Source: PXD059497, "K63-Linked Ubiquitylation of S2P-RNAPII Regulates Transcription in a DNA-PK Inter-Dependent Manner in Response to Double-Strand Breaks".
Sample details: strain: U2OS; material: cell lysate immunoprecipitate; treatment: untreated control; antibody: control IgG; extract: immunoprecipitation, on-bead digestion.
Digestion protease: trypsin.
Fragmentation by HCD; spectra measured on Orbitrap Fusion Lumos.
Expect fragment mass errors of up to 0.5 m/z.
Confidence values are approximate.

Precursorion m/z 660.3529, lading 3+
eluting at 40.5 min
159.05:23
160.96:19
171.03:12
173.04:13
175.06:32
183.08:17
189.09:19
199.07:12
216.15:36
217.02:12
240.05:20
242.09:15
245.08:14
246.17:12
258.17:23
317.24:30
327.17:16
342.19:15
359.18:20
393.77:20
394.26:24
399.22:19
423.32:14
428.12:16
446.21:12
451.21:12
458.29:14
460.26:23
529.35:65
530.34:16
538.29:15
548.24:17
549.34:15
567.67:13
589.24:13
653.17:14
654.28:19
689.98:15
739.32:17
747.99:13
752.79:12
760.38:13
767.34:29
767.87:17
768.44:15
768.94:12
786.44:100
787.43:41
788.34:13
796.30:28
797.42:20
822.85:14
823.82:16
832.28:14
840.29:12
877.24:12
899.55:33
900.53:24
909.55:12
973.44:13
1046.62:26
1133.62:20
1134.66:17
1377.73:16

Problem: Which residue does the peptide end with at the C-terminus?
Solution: The residue is arginine (R).

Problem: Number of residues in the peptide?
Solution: 18 amino acid residues.

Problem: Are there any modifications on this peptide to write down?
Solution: Nope.

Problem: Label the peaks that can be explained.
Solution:
* 175.06 = y1 +R
* 246.17 = y2 +A
* 359.18 = y3 +L
* 458.29 = y4 +V
* 529.35 = y5 +A
* 786.44 = y7 +KE
* 393.77 = y7++
* 899.55 = y8 +I
* 1046.62 = y9 +F
* 1133.62 = y10 +S
* 567.67 = y10++
* 1377.73 = y12 +DE
* 767.34 = y14++ +GV
* 189.09 = b2 +TS
* 317.24 = b3 +K
* 159.05 = b3++
* 446.21 = b4 +E
* 342.19 = y3-NH3
* 171.03 = b2-H2O
* 428.12 = b4-H2O
* 530.34 = y5 isotope
* 787.43 = y7 isotope
* 900.53 = y8 isotope
* 1134.66 = y10 isotope

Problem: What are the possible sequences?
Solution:
1. TSKEGVDESFIKEAVLAR	firm

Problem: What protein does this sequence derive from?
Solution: HEAT repeat-containing protein 1 (HEATR1, Q9H583), residues 508 to 525.

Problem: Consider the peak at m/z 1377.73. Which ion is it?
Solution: The peak at m/z 1377.73 is the ion y12, which here means the last 12 residues (DESFIKEAVLAR), charge 1+.